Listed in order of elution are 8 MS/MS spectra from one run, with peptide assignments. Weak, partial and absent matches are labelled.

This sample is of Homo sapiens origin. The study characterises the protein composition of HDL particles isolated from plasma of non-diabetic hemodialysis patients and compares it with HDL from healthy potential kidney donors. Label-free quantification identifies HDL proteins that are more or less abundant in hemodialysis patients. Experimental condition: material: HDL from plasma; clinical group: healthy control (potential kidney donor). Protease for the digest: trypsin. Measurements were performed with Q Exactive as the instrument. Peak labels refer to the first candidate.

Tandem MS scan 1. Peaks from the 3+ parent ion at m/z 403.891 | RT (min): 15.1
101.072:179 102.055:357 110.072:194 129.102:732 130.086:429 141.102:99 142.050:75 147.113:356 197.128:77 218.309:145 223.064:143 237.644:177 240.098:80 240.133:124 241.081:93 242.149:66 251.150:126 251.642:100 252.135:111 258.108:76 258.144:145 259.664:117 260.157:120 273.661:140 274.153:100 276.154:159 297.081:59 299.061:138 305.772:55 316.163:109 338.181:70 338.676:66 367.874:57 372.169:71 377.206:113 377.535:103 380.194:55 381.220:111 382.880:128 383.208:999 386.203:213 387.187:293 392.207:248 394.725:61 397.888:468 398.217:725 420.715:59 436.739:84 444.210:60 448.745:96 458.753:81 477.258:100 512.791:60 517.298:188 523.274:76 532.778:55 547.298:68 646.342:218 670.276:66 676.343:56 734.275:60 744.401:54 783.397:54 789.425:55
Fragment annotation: [(147.113, "y1 +K"), (276.154, "y2 +E"), (517.298, "y4 +LQ"), (646.342, "y5 +E"), (420.715, "y6++ +H(cam)"), (477.258, "y7++ +L"), (129.102, "y1-H2O"), (130.086, "y1-NH3"), (258.144, "y2-H2O"), (386.203, "y3-H2O"), (387.187, "y3-NH3"), (240.133, "b2-NH3"), (547.298, "b4-NH3"), (273.661, "b4-H2O++"), (274.153, "b4-NH3++"), (676.343, "b5-NH3"), (338.181, "b5-H2O++"), (338.676, "b5-NH3++"), (789.425, "b6-NH3"), (394.725, "b6-H2O++"), (458.753, "b7-H2O++"), (523.274, "b8-H2O++"), (101.072, "a1"), (397.888, "p-H2O+++"), (398.217, "p-NH3+++"), (240.098, "internal QE-H2O"), (242.149, "internal LQ"), (258.108, "internal QE"), (102.055, "Imm-E"), (110.072, "Imm-H")]
What it could be:
- QKLH(cam)ELQEK (35%)
- (cam)-QKLHELQEK (20%)
- QK(cam)LHELQEK (15%)

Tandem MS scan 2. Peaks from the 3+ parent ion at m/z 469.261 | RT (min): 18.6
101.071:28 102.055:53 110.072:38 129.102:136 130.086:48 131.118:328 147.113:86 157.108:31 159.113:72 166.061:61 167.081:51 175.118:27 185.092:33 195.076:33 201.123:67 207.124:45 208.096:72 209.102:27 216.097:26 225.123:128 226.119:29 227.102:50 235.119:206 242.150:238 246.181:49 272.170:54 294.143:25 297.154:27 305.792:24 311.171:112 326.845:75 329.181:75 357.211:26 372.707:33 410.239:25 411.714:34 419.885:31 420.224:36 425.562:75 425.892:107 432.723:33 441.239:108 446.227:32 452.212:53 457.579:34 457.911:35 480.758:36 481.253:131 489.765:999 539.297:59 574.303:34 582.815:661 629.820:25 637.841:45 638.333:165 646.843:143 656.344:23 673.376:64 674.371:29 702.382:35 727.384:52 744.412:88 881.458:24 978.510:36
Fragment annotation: [(175.118, "y1 +R"), (272.170, "y2 +P"), (673.376, "y6"), (744.412, "y7 +A"), (372.707, "y7++"), (881.458, "y8 +H"), (441.239, "y8++"), (489.765, "y9++ +P"), (539.297, "y10++ +V"), (582.815, "y11++ +S"), (646.843, "y12++ +Q"), (242.150, "b2 +LQ"), (329.181, "b3 +S"), (978.510, "b10"), (157.108, "y1-H2O"), (656.344, "y6-NH3"), (727.384, "y7-NH3"), (432.723, "y8-NH3++"), (481.253, "y9-NH3++"), (574.303, "y11-NH3++"), (637.841, "y12-H2O++"), (638.333, "y12-NH3++"), (225.123, "b2-NH3"), (311.171, "b3-H2O"), (410.239, "b4-H2O"), (480.758, "b10-H2O++"), (207.124, "internal PH-CO"), (209.102, "internal HA"), (216.097, "internal QS"), (235.119, "internal PH"), (101.071, "Imm-Q"), (110.072, "Imm-H")]
What it could be:
- LQSVPHASASRPR (99%)
Cleavages seen: 10 of 12
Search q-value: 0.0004
Protein's organism: Homo sapiens
Residues the ladder does not order: S8-S10

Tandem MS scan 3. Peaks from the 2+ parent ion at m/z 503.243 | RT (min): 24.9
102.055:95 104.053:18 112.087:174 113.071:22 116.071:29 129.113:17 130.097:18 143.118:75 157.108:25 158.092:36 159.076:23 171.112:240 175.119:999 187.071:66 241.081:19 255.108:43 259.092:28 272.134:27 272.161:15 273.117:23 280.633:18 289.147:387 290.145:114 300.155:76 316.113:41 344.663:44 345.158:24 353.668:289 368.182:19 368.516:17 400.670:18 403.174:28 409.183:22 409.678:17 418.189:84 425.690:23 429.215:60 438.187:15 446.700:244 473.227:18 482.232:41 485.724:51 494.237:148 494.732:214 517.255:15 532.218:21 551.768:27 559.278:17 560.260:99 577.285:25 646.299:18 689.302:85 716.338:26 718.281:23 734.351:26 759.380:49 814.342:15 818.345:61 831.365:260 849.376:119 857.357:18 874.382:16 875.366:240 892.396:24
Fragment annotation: [(175.119, "y1 +R"), (290.145, "y2 +D"), (577.285, "y4 +MR"), (289.147, "y4++"), (353.668, "y5++ +E"), (418.189, "y6++ +E"), (892.396, "y7 +G"), (446.700, "y7++"), (171.112, "b2 +LG"), (300.155, "b3 +E"), (716.338, "b6 +EMR"), (831.365, "b7 +D"), (157.108, "y1-H2O"), (158.092, "y1-NH3"), (272.134, "y2-H2O"), (273.117, "y2-NH3"), (559.278, "y4-H2O"), (560.260, "y4-NH3"), (280.633, "y4-NH3++"), (689.302, "y5-NH3"), (344.663, "y5-H2O++"), (345.158, "y5-NH3++"), (818.345, "y6-NH3"), (409.183, "y6-H2O++"), (409.678, "y6-NH3++"), (874.382, "y7-H2O"), (875.366, "y7-NH3"), (438.187, "y7-NH3++"), (814.342, "b7-NH3"), (143.118, "a2"), (272.161, "a3"), (494.237, "p-H2O++"), (494.732, "p-NH3++"), (159.076, "internal GE-CO"), (187.071, "internal GE"), (241.081, "internal EE-H2O"), (259.092, "internal EE"), (316.113, "internal GEE"), (403.174, "internal MRD"), (532.218, "internal EMRD"), (102.055, "Imm-E"), (104.053, "Imm-M"), (112.087, "Imm-R-NH3"), (129.113, "Imm-R")]
What it could be:
- LGEEMRDR (99%)
Cleavages seen: 6 of 7
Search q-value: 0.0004
Protein's organism: Homo sapiens
Residues the ladder does not order: M5-R6

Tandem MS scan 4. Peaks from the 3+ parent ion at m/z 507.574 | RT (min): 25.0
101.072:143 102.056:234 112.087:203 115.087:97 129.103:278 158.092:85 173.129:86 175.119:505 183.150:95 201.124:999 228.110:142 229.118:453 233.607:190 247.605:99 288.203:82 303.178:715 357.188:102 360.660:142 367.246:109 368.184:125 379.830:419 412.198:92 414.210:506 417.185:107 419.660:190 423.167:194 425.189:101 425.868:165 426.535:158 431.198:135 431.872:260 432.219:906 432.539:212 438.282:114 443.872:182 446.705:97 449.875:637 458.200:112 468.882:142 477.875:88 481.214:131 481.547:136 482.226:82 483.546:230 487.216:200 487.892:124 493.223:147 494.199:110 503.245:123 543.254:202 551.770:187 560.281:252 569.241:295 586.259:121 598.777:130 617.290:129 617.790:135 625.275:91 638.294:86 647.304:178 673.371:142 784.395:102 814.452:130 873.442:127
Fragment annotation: [(175.119, "y1 +R"), (303.178, "y3 +GA"), (432.219, "y4 +E"), (560.281, "y5 +Q"), (673.371, "y6 +L"), (229.118, "b2 +VE"), (481.214, "b8++"), (158.092, "y1-NH3"), (414.210, "y4-H2O"), (543.254, "y5-NH3"), (638.294, "y11-NH3++"), (201.124, "a2"), (367.246, "internal PLR"), (438.282, "internal PLRA"), (101.072, "Imm-Q"), (102.056, "Imm-E"), (112.087, "Imm-R-NH3")]
What it could be:
- VEPLRAELQEGAR with an iron(III) ion in place of three protons (+52.911 Da) (unlocalised) (90%)
Protein's organism: Homo sapiens

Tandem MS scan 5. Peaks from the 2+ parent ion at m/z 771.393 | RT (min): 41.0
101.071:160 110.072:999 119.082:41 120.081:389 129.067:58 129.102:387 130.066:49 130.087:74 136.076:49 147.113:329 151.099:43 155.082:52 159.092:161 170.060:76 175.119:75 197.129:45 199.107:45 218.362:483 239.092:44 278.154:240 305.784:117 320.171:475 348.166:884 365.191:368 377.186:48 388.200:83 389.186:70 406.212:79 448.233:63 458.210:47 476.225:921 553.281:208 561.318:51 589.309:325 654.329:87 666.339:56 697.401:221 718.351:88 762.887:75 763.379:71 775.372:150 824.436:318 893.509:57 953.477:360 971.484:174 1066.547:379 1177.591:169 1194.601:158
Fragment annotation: [(147.113, "y1 +K"), (278.154, "y2 +M"), (406.212, "y3 +Q"), (553.281, "y4 +F"), (654.329, "y5 +T"), (824.436, "y7 +GL"), (953.477, "y8 +E"), (1066.547, "y9 +L"), (666.339, "y11++ +HQ"), (348.166, "b3 +LN(-nh3)H"), (476.225, "b4 +Q"), (589.309, "b5 +L"), (718.351, "b6 +E"), (775.372, "b7 +G"), (129.102, "y1-H2O"), (130.087, "y1-NH3"), (388.200, "y3-H2O"), (389.186, "y3-NH3"), (1177.591, "y10-NH3"), (458.210, "b4-H2O"), (971.484, "b9-H2O"), (320.171, "a3"), (448.233, "a4"), (561.318, "a5"), (762.887, "p-NH3++"), (101.071, "Imm-Q"), (110.072, "Imm-H"), (120.081, "Imm-F")]
What it could be:
- LN(-nh3)HQLEGLTFQMK (70%)

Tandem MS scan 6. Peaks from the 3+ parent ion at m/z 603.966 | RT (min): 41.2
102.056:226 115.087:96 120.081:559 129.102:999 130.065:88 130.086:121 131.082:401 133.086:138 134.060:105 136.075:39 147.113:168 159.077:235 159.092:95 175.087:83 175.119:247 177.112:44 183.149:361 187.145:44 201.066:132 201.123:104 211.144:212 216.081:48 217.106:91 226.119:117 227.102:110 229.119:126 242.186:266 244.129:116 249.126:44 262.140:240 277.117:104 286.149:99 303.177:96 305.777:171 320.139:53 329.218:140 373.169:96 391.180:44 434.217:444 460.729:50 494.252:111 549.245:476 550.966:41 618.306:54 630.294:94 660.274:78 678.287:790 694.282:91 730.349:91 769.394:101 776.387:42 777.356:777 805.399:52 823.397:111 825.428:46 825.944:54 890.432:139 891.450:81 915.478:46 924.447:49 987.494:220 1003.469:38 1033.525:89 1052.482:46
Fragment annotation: [(175.119, "y1 +R"), (303.177, "y2 +Q"), (434.217, "y3 +M"), (549.245, "y4 +D"), (678.287, "y5 +E"), (777.356, "y6 +V"), (890.432, "y7 +L"), (987.494, "y8 +P"), (494.252, "y8++"), (242.186, "b2 +LK"), (329.218, "b3 +S"), (823.397, "b6 +W(diox)FE"), (460.729, "b7++ +P"), (1033.525, "b8 +L"), (286.149, "y2-NH3"), (660.274, "y5-H2O"), (183.149, "internal PL-CO"), (201.123, "internal VE-CO"), (211.144, "internal PL"), (227.102, "internal EP"), (229.119, "internal VE"), (249.126, "internal FE-CO"), (277.117, "internal FE"), (102.056, "Imm-E"), (120.081, "Imm-F"), (159.092, "Imm-W")]
What it could be:
- LKSW(diox)FEPLVEDMQR (85%)
Cleavages seen: 10 of 13
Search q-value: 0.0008
Protein's organism: Homo sapiens
Residues the ladder does not order: L1-K2, W4-E6

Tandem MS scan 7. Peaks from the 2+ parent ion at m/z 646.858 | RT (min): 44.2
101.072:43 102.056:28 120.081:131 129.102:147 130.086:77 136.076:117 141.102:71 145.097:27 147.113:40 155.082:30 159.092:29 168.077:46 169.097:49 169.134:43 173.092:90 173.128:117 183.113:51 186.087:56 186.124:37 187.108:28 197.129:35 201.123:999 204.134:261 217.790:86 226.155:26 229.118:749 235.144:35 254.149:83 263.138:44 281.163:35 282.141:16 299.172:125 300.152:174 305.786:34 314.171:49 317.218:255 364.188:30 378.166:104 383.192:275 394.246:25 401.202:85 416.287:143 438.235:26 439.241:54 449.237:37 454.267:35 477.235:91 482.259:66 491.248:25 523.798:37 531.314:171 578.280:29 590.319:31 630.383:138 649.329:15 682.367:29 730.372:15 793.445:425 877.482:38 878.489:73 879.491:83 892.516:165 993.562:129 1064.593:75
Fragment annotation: no ion series assigned
What it could be: no confident match

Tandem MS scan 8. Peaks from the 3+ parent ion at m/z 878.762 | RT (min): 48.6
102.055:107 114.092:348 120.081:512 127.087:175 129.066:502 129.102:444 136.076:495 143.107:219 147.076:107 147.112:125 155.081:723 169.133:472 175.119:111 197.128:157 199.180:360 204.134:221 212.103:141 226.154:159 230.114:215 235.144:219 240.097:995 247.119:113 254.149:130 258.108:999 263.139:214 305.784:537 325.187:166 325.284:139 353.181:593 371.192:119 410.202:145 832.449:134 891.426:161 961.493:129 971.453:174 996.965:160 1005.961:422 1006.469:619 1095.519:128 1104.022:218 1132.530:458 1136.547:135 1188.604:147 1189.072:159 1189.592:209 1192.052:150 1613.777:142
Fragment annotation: [(175.119, "y1 +R"), (832.449, "y7"), (961.493, "y8 +E"), (1188.604, "y10 +NL"), (891.426, "y14++"), (1005.961, "y16++ +TQ"), (1104.022, "y18++ +PV"), (1132.530, "y19++ +G"), (1189.072, "y20++ +L"), (258.108, "b2 +EQ"), (371.192, "b3 +L"), (996.965, "y16-H2O++"), (1095.519, "y18-NH3++"), (240.097, "b2-H2O"), (353.181, "b3-H2O"), (410.202, "b4-H2O"), (102.055, "a1"), (230.114, "a2"), (127.087, "internal GP-CO"), (155.081, "internal GP"), (169.133, "internal PV-CO"), (197.128, "internal PV"), (254.149, "internal GPV"), (120.081, "Imm-F"), (1006.469, "y16++ 13C")]
What it could be:
- EQLGPVTQEFW(ox)DNLEKETEGLR (35%)